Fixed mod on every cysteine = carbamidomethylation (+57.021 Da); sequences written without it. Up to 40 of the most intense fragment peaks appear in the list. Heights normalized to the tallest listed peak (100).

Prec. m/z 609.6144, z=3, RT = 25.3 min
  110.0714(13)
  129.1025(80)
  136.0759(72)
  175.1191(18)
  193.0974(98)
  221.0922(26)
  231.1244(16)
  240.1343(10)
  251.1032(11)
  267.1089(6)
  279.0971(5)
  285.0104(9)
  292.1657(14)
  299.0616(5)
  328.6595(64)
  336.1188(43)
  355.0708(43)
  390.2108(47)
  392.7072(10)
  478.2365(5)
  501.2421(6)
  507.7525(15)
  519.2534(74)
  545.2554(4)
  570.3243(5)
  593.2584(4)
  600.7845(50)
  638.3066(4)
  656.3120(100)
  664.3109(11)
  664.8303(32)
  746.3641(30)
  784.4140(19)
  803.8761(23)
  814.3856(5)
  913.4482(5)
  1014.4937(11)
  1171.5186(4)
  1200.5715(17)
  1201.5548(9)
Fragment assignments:
110.07,H immonium
136.08,Y immonium
175.12,y1+
193.10,a2+
221.09,b2+
251.10,int(YD-CO)
267.11,int(HE)
279.10,int(YD)
292.17,int(YK)
328.66,y5++
336.12,b3+
390.21,y3+
392.71,y6++
501.24,y4-H2O+
507.75,y8++
519.25,y4+
600.78,y10++
638.31,y5-H2O+
656.31,y5+
664.83,y11++
746.36,y12++
784.41,y6+
803.88,y13++
913.45,y7+
1014.49,y8+
1171.52,b10+
1200.57,y10+
Leading candidate: GYDYKGETEKHESQR
Probability: 99%
Chemical formula: C77H115N23O29 | Precursor error: -0.9 ppm | Matched intensity: 80% | Organism: Homo sapiens | Precursor neutral mass: 1825.821 Da | Order not fixed by the main ion series: G1-Y2, G6-E7, S13-Q14

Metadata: The analysed material came from Homo sapiens. Fragmentation = HCD.